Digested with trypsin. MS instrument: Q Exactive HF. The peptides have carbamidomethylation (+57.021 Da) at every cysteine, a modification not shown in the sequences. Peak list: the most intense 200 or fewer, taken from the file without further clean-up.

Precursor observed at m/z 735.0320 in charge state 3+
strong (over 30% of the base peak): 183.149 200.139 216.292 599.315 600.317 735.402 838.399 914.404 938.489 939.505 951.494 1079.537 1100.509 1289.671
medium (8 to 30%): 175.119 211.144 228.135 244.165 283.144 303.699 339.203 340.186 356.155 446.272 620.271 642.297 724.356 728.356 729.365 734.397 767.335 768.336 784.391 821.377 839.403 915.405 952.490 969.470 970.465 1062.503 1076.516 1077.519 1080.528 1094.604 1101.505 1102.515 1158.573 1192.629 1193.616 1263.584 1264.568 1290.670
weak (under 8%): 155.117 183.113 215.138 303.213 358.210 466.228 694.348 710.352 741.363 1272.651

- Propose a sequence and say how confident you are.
  KMSTGDFFPLQINYEEKR
How sure: very high, 99%

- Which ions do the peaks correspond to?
  914.404,b8
838.399,y6
951.494,y7
1289.671,y10
1079.537,y8
767.335,b7
339.203,int. PLQ
1290.670,y10 M+1
915.405,b8 M+1
952.490,y7 M+1
175.119,y1
839.403,y6 M+1
620.271,b6
1062.503,y8-NH3
724.356,y5
821.377,y6-NH3
768.336,b7 M+1
1192.629,y9
710.352,y11-NH3^2+
303.213,y2
1272.651,y10-NH3
358.210,int. FPL